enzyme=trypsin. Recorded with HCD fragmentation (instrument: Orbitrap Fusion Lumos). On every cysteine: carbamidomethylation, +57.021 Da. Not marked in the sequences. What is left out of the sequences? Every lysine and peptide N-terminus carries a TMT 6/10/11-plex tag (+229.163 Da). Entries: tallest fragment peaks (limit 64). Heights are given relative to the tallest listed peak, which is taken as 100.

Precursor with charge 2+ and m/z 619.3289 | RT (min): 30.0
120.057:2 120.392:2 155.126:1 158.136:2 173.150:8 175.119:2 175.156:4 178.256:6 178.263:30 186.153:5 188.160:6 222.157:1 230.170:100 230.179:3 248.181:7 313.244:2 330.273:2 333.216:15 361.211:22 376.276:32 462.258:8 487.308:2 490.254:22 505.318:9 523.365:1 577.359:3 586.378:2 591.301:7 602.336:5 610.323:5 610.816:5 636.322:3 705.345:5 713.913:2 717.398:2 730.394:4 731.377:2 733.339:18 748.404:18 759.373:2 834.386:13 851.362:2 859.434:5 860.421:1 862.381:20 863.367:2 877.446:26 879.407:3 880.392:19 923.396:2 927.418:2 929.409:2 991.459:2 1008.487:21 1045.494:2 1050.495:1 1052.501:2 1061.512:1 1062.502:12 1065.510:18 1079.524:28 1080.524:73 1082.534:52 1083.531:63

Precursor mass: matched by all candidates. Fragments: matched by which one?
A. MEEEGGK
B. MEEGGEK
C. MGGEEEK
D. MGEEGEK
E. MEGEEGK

B, which is MEEGGEK. A count of matched b and y ions gives 6 for A, 8 for B, 6 for C, 6 for D and 6 for E.

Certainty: fairly confident, 90%
Annotated peaks: tag ion (230.17) | y1 (376.28) | y6 (877.45) | b2 (490.25) | b1 (361.21) | b6 (862.38) | y5 (748.40) | b5 (733.34) | a1 (333.22) | a6 (834.39) | y2 (505.32) | a2 (462.26) | a3 (591.30) | a5 (705.35) | y6-H2O (859.43) | precursor-H2O 2+ (610.32) | y4-NH3 (602.34) | precursor-NH3 2+ (610.82) | y5-H2O (730.39) | y5-NH3 (731.38) | y2-H2O (487.31) | y6-NH3 (860.42)